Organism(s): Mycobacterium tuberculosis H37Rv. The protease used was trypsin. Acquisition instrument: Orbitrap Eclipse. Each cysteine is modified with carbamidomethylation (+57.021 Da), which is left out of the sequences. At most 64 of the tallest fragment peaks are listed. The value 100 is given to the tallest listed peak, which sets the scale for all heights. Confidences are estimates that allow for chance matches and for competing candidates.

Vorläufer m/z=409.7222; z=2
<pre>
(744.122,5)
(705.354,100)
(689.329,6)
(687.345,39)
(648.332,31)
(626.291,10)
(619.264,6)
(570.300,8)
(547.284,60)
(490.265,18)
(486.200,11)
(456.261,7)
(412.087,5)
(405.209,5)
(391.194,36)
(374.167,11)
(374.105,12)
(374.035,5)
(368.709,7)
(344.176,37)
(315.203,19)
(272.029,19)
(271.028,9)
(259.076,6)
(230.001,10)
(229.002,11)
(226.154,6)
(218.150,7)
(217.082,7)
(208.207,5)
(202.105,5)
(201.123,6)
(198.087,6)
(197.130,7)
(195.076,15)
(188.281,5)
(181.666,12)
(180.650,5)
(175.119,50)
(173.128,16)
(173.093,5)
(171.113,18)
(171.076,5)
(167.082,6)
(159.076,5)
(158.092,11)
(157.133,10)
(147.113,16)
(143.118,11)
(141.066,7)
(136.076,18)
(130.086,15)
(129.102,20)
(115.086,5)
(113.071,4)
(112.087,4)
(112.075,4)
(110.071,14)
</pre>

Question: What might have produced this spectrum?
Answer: IGTGVSER
Probability correct: 99%
Next best: none close

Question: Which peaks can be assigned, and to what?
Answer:
- 112.087: Imm-R-NH3
- 141.066: internal GT-H2O
- 143.118: a(2)
- 158.092: y(1)-NH3
- 159.076: internal GT
- 171.113: b(2)
- 175.119: y(1)
- 217.082: internal SE
- 344.176: y(7)-H2O^2+
- 374.167: y(3)-NH3
- 391.194: y(3)
- 490.265: y(4)
- 547.284: y(5)
- 648.332: y(6)
- 687.345: y(7)-H2O
- 705.354: y(7)